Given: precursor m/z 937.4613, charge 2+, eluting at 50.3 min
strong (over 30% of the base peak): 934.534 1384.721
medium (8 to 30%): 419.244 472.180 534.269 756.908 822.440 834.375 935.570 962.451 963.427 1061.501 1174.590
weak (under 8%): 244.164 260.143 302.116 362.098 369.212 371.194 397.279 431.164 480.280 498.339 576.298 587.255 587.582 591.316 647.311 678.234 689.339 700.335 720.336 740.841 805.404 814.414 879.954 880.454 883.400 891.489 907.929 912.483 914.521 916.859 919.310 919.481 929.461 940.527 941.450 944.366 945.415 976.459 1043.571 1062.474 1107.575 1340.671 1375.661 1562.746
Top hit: DDMKPIIVQNADDIMR (0.99)
Modifications: none
Intensity explained: 47%
Bonds covered: 12 of 15
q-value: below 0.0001
Order taken from the database: A11-D12, I14-R16
Labelled peaks: 260.143 = internal MK | 362.098 = b3 | 419.244 = y3 | 472.180 = b4-H2O | 534.269 = y4 | 587.255 = b5 | 700.335 = b6 | 720.336 = y6 | 756.908 = y13++ | 822.440 = y14++ | 834.375 = y7 | 879.954 = y15++ | 880.454 = y15++ iso1 | 912.483 = b8 | 945.415 = y8-NH3 | 962.451 = y8 | 1061.501 = y9 | 1174.590 = y10 | 1340.671 = b12 | 1384.721 = y12

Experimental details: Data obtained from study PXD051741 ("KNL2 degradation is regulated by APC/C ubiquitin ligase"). Sample source (organism): Arabidopsis thaliana. Experimental condition: extract: IgG bead affinity purification, in-gel tryptic digest. Digestion enzyme: trypsin. Run on maXis.